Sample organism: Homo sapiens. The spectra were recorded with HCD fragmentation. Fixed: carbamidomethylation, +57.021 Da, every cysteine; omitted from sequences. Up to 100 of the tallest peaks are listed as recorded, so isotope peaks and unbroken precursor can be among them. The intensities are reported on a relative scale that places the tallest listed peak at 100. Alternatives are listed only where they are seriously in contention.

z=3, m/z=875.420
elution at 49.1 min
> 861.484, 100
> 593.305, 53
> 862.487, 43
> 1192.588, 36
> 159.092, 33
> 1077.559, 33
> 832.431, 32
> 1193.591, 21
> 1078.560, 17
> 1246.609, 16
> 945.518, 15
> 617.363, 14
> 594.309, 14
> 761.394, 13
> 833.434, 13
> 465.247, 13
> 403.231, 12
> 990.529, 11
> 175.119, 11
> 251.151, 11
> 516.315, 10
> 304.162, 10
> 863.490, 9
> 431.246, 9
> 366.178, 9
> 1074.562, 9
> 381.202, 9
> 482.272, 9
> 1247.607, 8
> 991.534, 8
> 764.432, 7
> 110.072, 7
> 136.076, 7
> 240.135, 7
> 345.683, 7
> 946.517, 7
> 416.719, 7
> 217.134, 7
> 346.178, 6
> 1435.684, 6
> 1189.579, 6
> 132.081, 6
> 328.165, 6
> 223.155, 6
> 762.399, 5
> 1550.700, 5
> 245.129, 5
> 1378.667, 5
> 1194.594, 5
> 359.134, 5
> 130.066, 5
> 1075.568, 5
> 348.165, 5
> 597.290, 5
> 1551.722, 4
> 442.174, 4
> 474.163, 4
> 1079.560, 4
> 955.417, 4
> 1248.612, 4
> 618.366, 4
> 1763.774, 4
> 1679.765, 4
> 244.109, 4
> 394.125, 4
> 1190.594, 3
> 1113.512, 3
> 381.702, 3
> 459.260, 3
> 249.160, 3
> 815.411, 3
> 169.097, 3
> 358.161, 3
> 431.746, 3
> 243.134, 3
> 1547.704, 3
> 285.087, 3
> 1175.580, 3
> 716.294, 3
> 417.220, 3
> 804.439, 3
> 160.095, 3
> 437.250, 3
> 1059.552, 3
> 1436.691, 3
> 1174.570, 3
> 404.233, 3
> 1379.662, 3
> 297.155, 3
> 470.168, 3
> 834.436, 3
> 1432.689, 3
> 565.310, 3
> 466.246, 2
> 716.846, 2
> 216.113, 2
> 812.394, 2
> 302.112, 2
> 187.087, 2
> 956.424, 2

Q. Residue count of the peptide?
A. Residues: 23.

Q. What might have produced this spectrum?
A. HLDVQPAALEDGWDSEPFTLVER
Probability correct: 90%
Runners-up: -

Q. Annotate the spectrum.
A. 110.072 H immonium, 159.092 W immonium, 160.095 W immonium isotope, 169.097 PA internal, 175.119 y1, 216.113 GW-28 internal, 217.134 PF-28 internal, 223.155 a2, 240.135 PAA internal, 243.134 LE internal, 244.109 GW internal, 245.129 PF internal, 251.151 b2, 297.155 b5^2+, 302.112 WD internal, 304.162 y2, 328.165 PFT-18 internal, 345.683 b6^2+, 346.178 PFT internal, 348.165 b3-18, 358.161 LED internal, 359.134 DGW internal, 366.178 b3, 381.202 b7^2+, 381.702 b7^2+ isotope, 403.231 y3, 404.233 y3 isotope, 416.719 b8^2+, 417.220 b8^2+ isotope, 431.246 y7^2+, 431.746 y7^2+ isotope, 437.250 a4, 459.260 PFTL internal, 465.247 b4, 466.246 b4 isotope, 474.163 DGWD internal, 516.315 y4, 565.310 a5, 593.305 b5, 594.309 b5 isotope, 597.290 PAALED internal, 617.363 y5, 618.366 y5 isotope, 716.846 b13^2+, 761.394 b7, 762.399 b7 isotope, 764.432 y6, 804.439 a8, 815.411 b8-17, 832.431 b8, 833.434 b8 isotope, 834.436 b8 2nd isotope, 861.484 y7, 862.487 y7 isotope, 863.490 y7 2nd isotope, 945.518 b9, 946.517 b9 isotope, 990.529 y8, 991.534 y8 isotope, 1059.552 y9-18, 1074.562 b10, 1075.568 b10 isotope, 1077.559 y9, 1078.560 y9 isotope, 1079.560 y9 2nd isotope, 1174.570 y10-18, 1175.580 y10-18 isotope, 1189.579 b11, 1192.588 y10, 1193.591 y10 isotope, 1194.594 y10 2nd isotope, 1246.609 b12, 1247.607 b12 isotope, 1248.612 b12 2nd isotope, 1378.667 y11, 1379.662 y11 isotope, 1432.689 b13, 1435.684 y12, 1436.691 y12 isotope, 1547.704 b14, 1679.765 y14